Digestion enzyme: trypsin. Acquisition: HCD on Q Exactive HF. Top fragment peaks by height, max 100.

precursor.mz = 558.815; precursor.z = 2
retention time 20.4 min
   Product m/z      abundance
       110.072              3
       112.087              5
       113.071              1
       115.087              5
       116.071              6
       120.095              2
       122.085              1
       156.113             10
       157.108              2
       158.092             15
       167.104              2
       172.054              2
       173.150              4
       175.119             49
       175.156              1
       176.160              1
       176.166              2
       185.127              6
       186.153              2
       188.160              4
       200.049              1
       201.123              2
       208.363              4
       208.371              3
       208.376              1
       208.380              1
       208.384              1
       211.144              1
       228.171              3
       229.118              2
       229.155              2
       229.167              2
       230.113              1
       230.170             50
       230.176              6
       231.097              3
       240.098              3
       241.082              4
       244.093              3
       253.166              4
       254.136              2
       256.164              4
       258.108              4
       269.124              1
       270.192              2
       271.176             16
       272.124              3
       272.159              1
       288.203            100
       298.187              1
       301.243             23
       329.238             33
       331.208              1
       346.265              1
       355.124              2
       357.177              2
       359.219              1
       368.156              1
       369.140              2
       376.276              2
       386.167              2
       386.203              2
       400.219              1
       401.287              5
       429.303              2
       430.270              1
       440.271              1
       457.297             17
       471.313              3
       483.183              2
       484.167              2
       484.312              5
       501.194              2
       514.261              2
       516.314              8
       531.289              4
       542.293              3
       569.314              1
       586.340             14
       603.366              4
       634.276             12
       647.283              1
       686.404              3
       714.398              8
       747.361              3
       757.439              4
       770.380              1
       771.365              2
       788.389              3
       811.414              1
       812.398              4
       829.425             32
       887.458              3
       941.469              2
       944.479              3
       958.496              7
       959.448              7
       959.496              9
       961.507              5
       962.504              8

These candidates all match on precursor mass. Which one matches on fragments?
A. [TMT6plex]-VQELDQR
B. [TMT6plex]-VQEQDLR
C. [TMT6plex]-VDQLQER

[TMT6plex]-VQEQDLR, labeled B. Matched b and y fragment ions: 6 for A, 9 for B and 3 for C.

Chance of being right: 99%
Peak labels:
112.087,immonium R-NH3
157.108,y1-H2O
158.092,y1-NH3
175.119,y1
201.123,internal-DL-CO
229.118,internal-DL
230.113,internal-QE-CO
230.170,tag ion
240.098,internal-QE-H2O
244.093,internal-QD
258.108,internal-QE
270.192,y2-H2O
271.176,y2-NH3
288.203,y2
301.243,a1
329.238,b1
357.177,internal-QDL
368.156,internal-QEQ-H2O
386.167,internal-QEQ
386.203,y3-NH3
429.303,a2
440.271,b2-NH3
457.297,b2
501.194,internal-QEQD
514.261,y4-NH3
531.289,y4
569.314,b3-NH3
586.340,b3
686.404,a4
714.398,b4
770.380,y6-H2O
771.365,y6-NH3
788.389,y6
811.414,b5-H2O
812.398,b5-NH3
829.425,b5